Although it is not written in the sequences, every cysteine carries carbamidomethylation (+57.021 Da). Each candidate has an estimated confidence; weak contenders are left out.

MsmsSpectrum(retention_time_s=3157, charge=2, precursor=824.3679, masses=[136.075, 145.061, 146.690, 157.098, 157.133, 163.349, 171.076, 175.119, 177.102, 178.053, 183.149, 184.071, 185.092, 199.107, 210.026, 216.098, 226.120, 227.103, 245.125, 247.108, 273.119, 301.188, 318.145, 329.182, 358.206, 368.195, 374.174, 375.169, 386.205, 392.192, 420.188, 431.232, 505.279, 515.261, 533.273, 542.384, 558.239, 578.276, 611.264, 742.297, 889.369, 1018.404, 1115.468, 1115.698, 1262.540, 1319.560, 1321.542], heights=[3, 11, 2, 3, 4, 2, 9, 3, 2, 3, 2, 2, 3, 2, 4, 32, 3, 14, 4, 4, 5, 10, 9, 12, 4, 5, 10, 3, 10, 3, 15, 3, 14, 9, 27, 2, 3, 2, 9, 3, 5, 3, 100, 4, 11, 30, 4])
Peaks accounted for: {"b2": 145.061, "y1": 175.119, "PE-CO internal": 199.107, "b3": 216.098, "PE internal": 227.103, "y2-NH3": 245.125, "a4": 301.188, "b4": 329.182, "a5": 358.206, "b5-H2O": 368.195, "FPE internal": 374.174, "b5": 386.205, "a6": 505.279, "b6-H2O": 515.261, "b6": 533.273, "y9 2+": 558.239, "y5": 611.264, "y6": 742.297, "y7": 889.369, "y8": 1018.404, "y9": 1115.468, "y10": 1262.540, "y11": 1319.560}
Peptide: SGAIGFPEFMSMMSR - 99%
Elemental formula: C71H110N18O21S3
Monoisotopic mass: 1646.7255 Da
Error: -2.6 ppm
Matched intensity: 78%
Bonds covered: 10 of 14
Protein: Myosin regulatory light chain (mlcR, P13833)
Organism: Dictyostelium discoideum
Measured neutral mass: 1646.721 Da
Order not shown by the fragments: S1-G2, S11-S14

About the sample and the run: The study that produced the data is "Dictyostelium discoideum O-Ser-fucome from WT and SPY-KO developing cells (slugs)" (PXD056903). organism=Dictyostelium discoideum. Sample conditions: strain: AX3; genotype: wild type; treatment: immunoprecipitation with anti-O-Ser-fucose antibody; extract: anti-FOS immunoprecipitate. Enzyme used for proteolysis: trypsin. Tandem mass spectra were obtained on Q Exactive Plus by means of HCD fragmentation.